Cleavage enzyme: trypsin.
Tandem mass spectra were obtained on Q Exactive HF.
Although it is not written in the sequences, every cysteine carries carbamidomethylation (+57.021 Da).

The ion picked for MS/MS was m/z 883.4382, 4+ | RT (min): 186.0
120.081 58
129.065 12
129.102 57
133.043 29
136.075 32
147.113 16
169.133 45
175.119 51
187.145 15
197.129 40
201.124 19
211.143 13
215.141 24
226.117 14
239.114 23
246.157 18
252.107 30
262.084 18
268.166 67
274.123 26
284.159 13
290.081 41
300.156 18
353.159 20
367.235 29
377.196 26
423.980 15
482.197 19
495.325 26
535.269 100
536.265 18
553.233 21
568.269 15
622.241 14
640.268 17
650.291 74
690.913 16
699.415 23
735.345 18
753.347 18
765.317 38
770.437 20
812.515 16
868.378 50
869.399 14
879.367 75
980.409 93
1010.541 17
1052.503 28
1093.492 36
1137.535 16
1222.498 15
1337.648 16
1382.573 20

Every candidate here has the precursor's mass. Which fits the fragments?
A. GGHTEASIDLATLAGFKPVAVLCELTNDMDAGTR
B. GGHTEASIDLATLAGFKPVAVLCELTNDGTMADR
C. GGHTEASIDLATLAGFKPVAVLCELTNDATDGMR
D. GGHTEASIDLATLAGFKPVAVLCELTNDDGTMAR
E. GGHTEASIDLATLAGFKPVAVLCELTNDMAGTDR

GGHTEASIDLATLAGFKPVAVLCELTNDDGTMAR, labeled D. Matched b and y ions per candidate: 16 for A, 16 for B, 16 for C, 19 for D and 16 for E.

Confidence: very high, 99%
Annotation:
mz,ion
120.08,imm F
129.07,internal-AG
133.04,imm C(cam)
169.13,internal-PV-CO
175.12,y1
197.13,internal-PV
201.12,internal-SI
239.11,internal-HT
246.16,y2
252.11,b3
262.08,internal-CE-CO
268.17,internal-PVA
274.12,internal-LC
290.08,internal-CE
300.16,internal-DLA
353.16,b4
367.24,internal-PVAV
377.20,y3
482.20,b5
535.27,y5
553.23,b6
568.27,b12-H2O^2
640.27,b7
650.29,y6
735.35,b8-H2O
753.35,b8
765.32,y7
868.38,b9
879.37,y8
980.41,y9
1052.50,b11
1093.49,y10
1337.65,b14
1382.57,y12